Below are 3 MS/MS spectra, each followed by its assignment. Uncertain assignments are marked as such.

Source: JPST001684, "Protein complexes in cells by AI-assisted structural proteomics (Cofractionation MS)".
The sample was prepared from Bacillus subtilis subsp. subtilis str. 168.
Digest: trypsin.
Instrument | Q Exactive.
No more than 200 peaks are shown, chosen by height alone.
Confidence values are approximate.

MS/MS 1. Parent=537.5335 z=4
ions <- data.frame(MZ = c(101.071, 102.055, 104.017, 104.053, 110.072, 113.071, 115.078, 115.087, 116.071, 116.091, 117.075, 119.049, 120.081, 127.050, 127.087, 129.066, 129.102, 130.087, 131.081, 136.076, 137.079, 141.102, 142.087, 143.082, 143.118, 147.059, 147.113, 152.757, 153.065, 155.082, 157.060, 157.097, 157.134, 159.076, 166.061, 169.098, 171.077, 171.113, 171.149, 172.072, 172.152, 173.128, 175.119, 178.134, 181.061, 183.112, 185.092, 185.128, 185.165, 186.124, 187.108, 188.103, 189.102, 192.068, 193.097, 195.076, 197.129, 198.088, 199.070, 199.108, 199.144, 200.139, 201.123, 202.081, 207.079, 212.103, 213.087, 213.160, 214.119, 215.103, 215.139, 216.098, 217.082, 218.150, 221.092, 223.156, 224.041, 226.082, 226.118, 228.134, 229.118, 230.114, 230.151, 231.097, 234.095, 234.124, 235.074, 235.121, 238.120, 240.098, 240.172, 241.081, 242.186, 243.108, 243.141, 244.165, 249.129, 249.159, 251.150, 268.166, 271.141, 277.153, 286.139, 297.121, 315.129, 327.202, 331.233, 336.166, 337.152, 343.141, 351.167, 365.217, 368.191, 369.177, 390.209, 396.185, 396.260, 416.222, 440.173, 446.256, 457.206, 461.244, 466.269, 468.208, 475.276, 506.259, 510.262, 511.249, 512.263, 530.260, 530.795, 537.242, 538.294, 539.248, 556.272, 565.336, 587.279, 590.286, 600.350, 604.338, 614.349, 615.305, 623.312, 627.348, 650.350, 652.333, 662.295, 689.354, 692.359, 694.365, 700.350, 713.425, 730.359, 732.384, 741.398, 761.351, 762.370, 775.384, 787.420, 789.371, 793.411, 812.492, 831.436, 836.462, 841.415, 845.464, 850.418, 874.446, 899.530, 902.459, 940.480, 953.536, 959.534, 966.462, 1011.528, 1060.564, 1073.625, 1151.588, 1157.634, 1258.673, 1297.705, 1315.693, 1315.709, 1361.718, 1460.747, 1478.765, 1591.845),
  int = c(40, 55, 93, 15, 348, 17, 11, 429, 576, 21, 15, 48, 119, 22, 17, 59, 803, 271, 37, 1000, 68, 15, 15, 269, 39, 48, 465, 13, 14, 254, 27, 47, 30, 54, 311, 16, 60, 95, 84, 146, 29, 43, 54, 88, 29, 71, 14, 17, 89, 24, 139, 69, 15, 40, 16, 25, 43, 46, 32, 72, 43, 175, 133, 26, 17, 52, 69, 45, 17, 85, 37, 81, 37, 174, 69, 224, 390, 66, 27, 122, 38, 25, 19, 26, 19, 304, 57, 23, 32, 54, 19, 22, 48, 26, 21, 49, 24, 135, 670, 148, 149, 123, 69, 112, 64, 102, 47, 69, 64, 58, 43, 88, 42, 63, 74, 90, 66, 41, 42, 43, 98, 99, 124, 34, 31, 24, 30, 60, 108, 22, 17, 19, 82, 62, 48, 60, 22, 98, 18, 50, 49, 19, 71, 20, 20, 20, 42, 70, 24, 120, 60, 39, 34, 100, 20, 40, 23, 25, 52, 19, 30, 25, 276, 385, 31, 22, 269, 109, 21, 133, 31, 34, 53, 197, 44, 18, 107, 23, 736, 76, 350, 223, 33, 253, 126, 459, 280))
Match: AAE(+14.02)NGVLYGTPTKHEVTFAK, probability 0.90
Mods: methylation on E3; Molecular formula: C97H151N25O30; Precursor error: -0.5 ppm; Measured neutral mass: 2146.105 Da
Assigned peaks: y1 +K 147.113, y2 +A 218.150, y3 +F 365.217, y3^2 183.112, y4 +T 466.269, y5 +V 565.336, y7 +HE 831.436, y7^2 416.222, y8 +K 959.534, y9 +T 1060.564, y9^2 530.795, y10 +P 1157.634, y11 +T 1258.673, y12 +G 1315.693, y13 +Y 1478.765, y14 +L 1591.845, b2 +AA 143.082, b3 +E(+14.02) 286.139, b5 +NG 457.206, b6 +V 556.272, y1-H2O 129.102, y1-NH3 130.087, y2-H2O 200.139, y2-NH3 201.123, y12-H2O 1297.705, y13-H2O 1460.747, y14-H2O^2 787.420, b5-NH3 440.173, b6-NH3 539.248, b7-NH3 652.333, a2 115.087, internal GT-CO 131.081, internal GV 157.097, internal GT 159.076, internal TP-CO 171.113, internal NG 172.072, internal VL-CO 185.165, internal AE(+14.02)-CO 187.108, internal YG-CO 193.097, internal TP 199.108, internal VL 213.160, internal AE(+14.02) 215.103, internal YG 221.092, internal EV 229.118, internal TK 230.151, internal LY-CO 249.159, internal NGV 271.141, internal LY 277.153, internal E(+14.02)NG-H2O 297.121, internal E(+14.02)NG 315.129, internal PTK 327.202, E immonium 102.055, H immonium 110.072, F immonium 120.081, Y immonium 136.076, a2 13C 116.091, Y immonium 13C 137.079

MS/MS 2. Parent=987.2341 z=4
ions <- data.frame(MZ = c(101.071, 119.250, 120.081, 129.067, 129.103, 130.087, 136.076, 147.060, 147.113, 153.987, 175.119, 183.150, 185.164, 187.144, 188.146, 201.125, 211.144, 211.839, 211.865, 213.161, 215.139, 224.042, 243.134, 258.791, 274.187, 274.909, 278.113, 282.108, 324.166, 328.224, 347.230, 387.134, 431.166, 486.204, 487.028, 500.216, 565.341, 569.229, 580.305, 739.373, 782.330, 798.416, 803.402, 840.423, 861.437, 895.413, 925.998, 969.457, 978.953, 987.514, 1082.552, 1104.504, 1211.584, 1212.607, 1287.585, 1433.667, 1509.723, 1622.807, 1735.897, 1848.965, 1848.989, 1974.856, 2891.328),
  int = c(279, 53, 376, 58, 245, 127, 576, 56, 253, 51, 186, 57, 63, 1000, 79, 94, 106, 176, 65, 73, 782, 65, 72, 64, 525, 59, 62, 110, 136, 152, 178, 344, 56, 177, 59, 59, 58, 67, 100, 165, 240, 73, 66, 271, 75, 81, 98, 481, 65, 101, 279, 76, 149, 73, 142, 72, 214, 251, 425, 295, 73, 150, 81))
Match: SVHE[+14.0157]LAGTLDRNDSIILPC[+71.0371]DVTNDAEIETC[+71.0371]FASIK, probability 0.35
Measured neutral mass: 3944.907 Da
Assigned peaks: y1 +K 147.113, y3 +SI 347.230, y5 +FA 565.341, y6 +C[+71.0371] 739.373, y7 +T 840.423, y8 +E 969.457, y9 +I 1082.552, y10 +E 1211.584, b3 +SVH 324.166, b5 +E[+14.0157]L 580.305, b14 1509.723, b15 +I 1622.807, b16 +I 1735.897, b17 +L 1848.989, y1-H2O 129.103, y1-NH3 130.087, y4-NH3^2 201.125, y25-H2O 2891.328, b15-NH3^2 803.402, internal PC[+71.0371]D 387.134, internal LPC[+71.0371]D 500.216, F immonium 120.081

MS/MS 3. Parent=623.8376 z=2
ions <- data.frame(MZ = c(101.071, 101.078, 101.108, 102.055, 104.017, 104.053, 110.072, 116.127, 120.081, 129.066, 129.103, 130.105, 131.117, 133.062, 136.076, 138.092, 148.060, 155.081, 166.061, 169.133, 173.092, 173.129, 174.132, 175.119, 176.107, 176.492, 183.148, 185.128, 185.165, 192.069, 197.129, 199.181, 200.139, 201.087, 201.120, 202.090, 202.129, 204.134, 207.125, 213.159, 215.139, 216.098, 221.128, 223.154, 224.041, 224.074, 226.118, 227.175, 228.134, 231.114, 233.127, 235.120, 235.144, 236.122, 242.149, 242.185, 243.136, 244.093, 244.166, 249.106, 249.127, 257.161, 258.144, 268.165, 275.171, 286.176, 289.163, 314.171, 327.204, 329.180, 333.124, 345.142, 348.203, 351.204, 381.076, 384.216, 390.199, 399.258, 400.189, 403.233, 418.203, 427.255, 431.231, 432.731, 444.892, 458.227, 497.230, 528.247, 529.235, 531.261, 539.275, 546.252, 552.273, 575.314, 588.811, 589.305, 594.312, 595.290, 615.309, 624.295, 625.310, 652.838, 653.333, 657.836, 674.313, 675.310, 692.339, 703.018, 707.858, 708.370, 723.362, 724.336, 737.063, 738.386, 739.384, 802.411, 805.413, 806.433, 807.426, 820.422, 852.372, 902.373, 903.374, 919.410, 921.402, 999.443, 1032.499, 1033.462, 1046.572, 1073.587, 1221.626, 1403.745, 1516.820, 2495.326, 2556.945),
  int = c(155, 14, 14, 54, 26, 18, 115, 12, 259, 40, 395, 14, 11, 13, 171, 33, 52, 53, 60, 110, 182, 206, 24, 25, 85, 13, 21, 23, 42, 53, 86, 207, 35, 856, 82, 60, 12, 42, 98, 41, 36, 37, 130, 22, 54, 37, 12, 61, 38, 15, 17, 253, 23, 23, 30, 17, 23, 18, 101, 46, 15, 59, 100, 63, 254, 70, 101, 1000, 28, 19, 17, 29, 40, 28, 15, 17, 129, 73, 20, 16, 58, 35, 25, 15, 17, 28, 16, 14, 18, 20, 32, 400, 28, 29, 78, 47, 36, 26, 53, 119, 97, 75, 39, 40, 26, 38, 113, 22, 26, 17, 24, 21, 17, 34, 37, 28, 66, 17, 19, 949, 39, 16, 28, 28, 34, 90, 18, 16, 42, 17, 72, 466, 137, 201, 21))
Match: AELLPVAYN(+0.98)QK, probability 0.99
Mods: deamidation on N9; Molecular formula: C57H91N13O18; Precursor error: +0.1 ppm; Measured neutral mass: 1245.661 Da
Assigned peaks: y2 +QK 275.171, y3 +N(+0.98) 390.199, y6 +VAY 723.362, y7 +P 820.422, b2 +AE 201.087, b3 +L 314.171, b4 +L 427.255, y1-H2O 129.103, y2-H2O 257.161, y2-NH3 258.144, a2 173.092, a3 286.176, a4 399.258, internal PVA 268.165, internal PVAY 431.231, internal PVAYN(+0.98) 546.252, internal PVAYN(+0.98)Q 674.313, Q immonium 101.071, K immonium 101.108, E immonium 102.055, Y immonium 136.076, y1-H2O 13C 130.105, b2 13C 202.090